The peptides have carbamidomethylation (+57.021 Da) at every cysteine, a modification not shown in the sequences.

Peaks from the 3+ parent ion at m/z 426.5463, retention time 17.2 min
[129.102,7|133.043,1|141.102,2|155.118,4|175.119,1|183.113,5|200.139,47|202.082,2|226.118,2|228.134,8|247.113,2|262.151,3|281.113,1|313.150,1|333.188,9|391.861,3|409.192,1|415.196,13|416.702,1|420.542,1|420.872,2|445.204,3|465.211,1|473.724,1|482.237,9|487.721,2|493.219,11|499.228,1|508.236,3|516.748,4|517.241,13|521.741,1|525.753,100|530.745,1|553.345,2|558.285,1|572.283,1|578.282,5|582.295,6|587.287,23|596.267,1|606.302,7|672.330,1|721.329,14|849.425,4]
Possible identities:
* NISNKDLCASR [0.99]
PTMs: only the fixed ones
Monoisotopic mass: 1276.6194 Da
Error: -1.8 ppm
Measured neutral mass: 1276.617 Da
Order not shown by the fragments: none
Assignments:
[129.102,7 = unassigned|133.043,1 = imm(C(cam))|141.102,2 = unassigned|155.118,4 = unassigned|175.119,1 = y1|183.113,5 = unassigned|200.139,47 = a2|202.082,2 = internal SN|226.118,2 = unassigned|228.134,8 = b2|247.113,2 = y4^2|262.151,3 = y2|281.113,1 = unassigned|313.150,1 = unassigned|333.188,9 = y3|391.861,3 = unassigned|409.192,1 = unassigned|415.196,13 = unassigned|416.702,1 = y7-NH3^2|420.542,1 = parent-H2O^3|420.872,2 = parent-NH3^3|445.204,3 = internal SNKD|465.211,1 = unassigned|473.724,1 = y8-NH3^2|482.237,9 = y8^2|487.721,2 = unassigned|493.219,11 = y4|499.228,1 = unassigned|508.236,3 = unassigned|516.748,4 = y9-H2O^2|517.241,13 = y9-NH3^2|521.741,1 = unassigned|525.753,100 = y9^2|530.745,1 = unassigned|553.345,2 = unassigned|558.285,1 = unassigned|572.283,1 = unassigned|578.282,5 = unassigned|582.295,6 = y10^2|587.287,23 = unassigned|596.267,1 = unassigned|606.302,7 = y5|672.330,1 = b6|721.329,14 = y6|849.425,4 = y7]

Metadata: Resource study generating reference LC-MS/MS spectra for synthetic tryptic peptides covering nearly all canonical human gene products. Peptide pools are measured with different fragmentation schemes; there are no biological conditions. Experimental condition: run type: standard. Method used for fragmentation: HCD. No biological sample was used; the peptides were synthesised.